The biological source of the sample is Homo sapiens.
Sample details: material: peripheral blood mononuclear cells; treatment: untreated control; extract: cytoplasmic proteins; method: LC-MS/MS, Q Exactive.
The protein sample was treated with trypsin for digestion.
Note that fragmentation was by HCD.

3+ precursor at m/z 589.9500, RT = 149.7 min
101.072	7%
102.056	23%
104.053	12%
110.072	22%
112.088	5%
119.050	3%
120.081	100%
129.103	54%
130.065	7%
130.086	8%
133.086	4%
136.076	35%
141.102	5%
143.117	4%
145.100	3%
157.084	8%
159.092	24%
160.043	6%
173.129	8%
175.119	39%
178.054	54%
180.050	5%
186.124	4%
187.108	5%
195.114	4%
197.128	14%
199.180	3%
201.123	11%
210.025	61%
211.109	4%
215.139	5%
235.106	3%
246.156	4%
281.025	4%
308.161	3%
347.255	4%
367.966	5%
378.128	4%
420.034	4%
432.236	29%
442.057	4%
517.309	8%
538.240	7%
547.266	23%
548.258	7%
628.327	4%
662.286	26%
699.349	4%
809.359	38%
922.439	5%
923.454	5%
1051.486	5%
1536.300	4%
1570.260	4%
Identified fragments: 101.072 is imm Q; 102.056 is imm E; 104.053 is imm M; 112.088 is imm R-NH3; 120.081 is imm F; 159.092 is imm W; 175.119 is y1+; 246.156 is y2+; 378.128 is FDD internal; 432.236 is y3+; 547.266 is y4+; 662.286 is y5+; 699.349 is b6-H2O+; 809.359 is y6+; 922.439 is y7+; 1051.486 is y8+
Peptide call: MKLN(+0.98)TQEIFDDWAR (about even) / MKLNTQ(+0.98)EIFDDWAR (about even)
Protein's organism: Homo sapiens